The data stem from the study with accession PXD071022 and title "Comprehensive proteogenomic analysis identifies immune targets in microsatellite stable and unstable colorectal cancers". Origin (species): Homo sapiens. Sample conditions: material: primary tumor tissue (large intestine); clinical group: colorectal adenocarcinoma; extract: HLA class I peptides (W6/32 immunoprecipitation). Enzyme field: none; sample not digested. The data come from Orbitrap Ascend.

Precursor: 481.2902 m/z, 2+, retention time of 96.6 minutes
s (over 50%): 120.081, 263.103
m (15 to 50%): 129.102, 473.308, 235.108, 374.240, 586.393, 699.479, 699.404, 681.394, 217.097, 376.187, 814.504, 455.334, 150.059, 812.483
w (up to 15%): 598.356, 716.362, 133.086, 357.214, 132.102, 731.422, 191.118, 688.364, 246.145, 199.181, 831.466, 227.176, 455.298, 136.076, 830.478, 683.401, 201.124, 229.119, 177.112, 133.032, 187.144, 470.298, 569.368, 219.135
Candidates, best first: {"FDLLVKNL": "99%"}
Modified residues: none
Monoisotopic mass: 960.5644 Da
Error: +1.5 ppm
Intensity explained: 62%
Cleavages seen: 7 of 7
From protein: Calcyclin-binding protein (CACYBP, Q9HB71)
Observed mass: 960.566 Da
Order not shown by the fragments: none
Peaks accounted for:
- y1, 132.102
- y2, 246.145
- y3, 374.240
- y4, 473.308
- y5, 586.393
- y6, 699.479
- y7, 814.504
- b2, 263.103
- b3, 376.187
- b7, 830.478
- y2-17, 229.119
- y3-17, 357.214
- y4-18, 455.298
- y5-17, 569.368
- b6-17, 699.404
- a2, 235.108
- internal LL-28, 199.181
- internal LL, 227.176
- immonium F, 120.081